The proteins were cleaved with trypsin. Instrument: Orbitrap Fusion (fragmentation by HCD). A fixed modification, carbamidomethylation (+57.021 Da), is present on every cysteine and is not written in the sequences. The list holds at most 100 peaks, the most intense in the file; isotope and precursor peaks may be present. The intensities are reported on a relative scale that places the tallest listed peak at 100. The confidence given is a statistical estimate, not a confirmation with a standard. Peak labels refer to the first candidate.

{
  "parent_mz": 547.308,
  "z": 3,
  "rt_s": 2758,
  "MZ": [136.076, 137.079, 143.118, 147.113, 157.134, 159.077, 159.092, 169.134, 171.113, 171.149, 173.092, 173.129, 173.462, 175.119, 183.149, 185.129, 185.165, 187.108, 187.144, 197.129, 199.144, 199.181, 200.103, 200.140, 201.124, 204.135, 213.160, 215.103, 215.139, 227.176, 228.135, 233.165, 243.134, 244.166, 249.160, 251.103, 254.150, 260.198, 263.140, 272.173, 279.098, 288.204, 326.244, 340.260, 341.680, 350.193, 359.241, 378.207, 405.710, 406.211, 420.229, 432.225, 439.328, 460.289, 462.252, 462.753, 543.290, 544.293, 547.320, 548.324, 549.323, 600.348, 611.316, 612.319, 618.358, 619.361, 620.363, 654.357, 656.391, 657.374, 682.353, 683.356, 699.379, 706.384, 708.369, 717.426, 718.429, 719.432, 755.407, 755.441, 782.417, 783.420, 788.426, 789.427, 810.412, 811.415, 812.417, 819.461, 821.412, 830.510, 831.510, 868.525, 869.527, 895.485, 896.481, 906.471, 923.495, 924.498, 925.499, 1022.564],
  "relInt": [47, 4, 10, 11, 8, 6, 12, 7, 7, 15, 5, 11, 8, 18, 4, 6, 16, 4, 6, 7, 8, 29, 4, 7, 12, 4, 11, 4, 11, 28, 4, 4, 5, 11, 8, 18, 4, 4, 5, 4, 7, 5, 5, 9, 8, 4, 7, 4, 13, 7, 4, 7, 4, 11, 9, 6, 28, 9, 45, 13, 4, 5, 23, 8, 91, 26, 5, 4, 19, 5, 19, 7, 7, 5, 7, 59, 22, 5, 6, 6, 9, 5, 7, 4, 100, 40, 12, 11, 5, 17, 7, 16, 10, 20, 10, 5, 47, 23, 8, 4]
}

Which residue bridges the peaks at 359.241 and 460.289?
The residue mass of threonine (T) is 101.048, which matches the gap of 101.048.

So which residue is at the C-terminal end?
Arginine, written R.

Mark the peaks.
175.119 -> y1 +R; 359.241 -> y3 +IA; 460.289 -> y4 +T; 618.358 -> y6 +AS; 717.426 -> y7 +V; 830.510 -> y8 +I; 611.316 -> b5; 682.353 -> b6 +A; 341.680 -> b6²⁺; 810.412 -> b7 +Q; 405.710 -> b7²⁺; 923.495 -> b8 +I; 462.252 -> b8²⁺; 1022.564 -> b9 +V; 600.348 -> y6-H2O; 906.471 -> b8-NH3; 654.357 -> a6; 782.417 -> a7; 143.118 -> internal VA-CO; 157.134 -> internal IA-CO; 159.077 -> internal AS; 171.113 -> internal VA; 185.129 -> internal IA; 185.165 -> internal IV-CO; 187.144 -> internal TI-CO; 197.129 -> internal TI-H2O; 200.103 -> internal AQ; 213.160 -> internal IV; 215.139 -> internal TI; 243.134 -> internal EL; 406.211 -> b7²⁺ isotope; 462.753 -> b8²⁺ isotope; 612.319 -> b5 isotope; 619.361 -> y6 isotope; 620.363 -> y6 2nd isotope; 683.356 -> b6 isotope; 718.429 -> y7 isotope; 719.432 -> y7 2nd isotope; 783.420 -> a7 isotope; 811.415 -> b7 isotope; 812.417 -> b7 2nd isotope; 831.510 -> y8 isotope; 924.498 -> b8 isotope; 925.499 -> b8 2nd isotope

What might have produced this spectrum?
RPELDAQIVASTIAR - secure

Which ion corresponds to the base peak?
Ion: b7. m/z: 810.412. Corresponds to the first 7 residues (RPELDAQ), charge 1+.

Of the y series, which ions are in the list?
y1, y3, y4, y6, y7 and y8.

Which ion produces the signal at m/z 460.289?
The ion observed at m/z 460.289 is y4. It represents the last 4 residues (TIAR), charge 1+.